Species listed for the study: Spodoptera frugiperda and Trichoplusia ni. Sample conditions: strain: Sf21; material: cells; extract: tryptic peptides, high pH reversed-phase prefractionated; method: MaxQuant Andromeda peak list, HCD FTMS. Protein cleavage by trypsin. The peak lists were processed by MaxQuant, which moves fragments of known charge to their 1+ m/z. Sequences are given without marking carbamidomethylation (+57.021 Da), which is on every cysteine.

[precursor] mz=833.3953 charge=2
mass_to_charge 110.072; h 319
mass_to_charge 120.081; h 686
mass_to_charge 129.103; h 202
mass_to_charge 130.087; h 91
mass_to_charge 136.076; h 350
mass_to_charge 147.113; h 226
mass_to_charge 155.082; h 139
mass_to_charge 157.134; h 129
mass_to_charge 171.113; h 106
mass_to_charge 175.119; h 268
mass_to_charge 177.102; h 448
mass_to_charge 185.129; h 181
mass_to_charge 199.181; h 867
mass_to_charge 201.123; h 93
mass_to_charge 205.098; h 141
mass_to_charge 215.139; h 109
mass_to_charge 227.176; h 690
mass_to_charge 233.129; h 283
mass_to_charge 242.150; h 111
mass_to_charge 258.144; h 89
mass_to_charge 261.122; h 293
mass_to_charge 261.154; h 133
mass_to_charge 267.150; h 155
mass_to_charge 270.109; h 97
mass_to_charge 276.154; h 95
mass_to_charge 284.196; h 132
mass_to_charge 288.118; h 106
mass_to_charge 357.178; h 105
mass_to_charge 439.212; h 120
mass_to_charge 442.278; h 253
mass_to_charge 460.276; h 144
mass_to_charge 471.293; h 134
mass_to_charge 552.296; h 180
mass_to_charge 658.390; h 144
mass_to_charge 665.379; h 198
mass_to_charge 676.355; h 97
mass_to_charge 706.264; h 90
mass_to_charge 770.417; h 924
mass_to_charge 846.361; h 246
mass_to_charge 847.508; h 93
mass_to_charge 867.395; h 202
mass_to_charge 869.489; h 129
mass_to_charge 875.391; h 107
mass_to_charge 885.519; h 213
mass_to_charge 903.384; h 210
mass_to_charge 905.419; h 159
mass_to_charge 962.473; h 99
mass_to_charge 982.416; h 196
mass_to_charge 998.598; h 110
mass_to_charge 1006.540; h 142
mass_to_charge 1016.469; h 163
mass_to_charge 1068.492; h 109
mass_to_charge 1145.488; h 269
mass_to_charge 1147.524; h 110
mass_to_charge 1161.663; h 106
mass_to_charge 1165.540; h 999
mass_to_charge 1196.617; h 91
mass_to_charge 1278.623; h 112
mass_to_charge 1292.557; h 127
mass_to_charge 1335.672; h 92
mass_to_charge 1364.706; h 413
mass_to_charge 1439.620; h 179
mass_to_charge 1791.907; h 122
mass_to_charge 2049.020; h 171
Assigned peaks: [(175.119, "y1+ +R"), (867.395, "y7+"), (982.416, "y8+ +D"), (1145.488, "y9+ +Y"), (1292.557, "y10+ +F"), (1439.620, "y11+ +F"), (227.176, "b2+ +IL"), (199.181, "a2+"), (120.081, "Imm-F"), (136.076, "Imm-Y")]
Peptide: ILFFYDAQQDYSR 99%
Molecular formula: C78H108N18O23
Calculated monoisotopic mass: 1664.7835 Da
Precursor mass error: -4.5 ppm
Intensity explained: 28%
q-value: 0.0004